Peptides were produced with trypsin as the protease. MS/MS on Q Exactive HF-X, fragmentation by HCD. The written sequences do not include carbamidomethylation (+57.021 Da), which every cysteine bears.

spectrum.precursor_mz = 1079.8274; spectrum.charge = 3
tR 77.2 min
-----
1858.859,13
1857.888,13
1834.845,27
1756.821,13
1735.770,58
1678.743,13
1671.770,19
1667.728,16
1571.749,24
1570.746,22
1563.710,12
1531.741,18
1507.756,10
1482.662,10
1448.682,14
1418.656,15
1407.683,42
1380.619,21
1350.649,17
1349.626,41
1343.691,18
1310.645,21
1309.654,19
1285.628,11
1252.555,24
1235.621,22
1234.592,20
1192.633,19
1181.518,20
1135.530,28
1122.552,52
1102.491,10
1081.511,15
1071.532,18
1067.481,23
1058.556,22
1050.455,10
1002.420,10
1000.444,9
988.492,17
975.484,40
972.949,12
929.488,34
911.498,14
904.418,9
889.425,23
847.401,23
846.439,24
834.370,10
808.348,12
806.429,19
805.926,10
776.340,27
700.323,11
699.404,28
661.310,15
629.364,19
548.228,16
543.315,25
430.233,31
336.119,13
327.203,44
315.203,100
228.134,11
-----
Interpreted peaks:
y3 +PAK: 315.203
y4 +D: 430.233
y5 +L: 543.315
y7 +GV: 699.404
y14: 1570.746
y16 +GE: 1756.821
b7: 700.323
b8 +F: 847.401
b9 +G: 904.418
b10 +Y: 1067.481
b11 +N: 1181.518
b12 +A: 1252.555
b13 +Q: 1380.619
b16 +TGE: 1667.728
b16^2: 834.370
y11-NH3: 1234.592
y12-NH3: 1349.626
y14 isotope: 1571.749
Best match: VKDGEGNFGYNAQTGEFGDLFEM[Dioxidation]GVLDPAK (0.35)
Precursor neutral mass: 3236.460 Da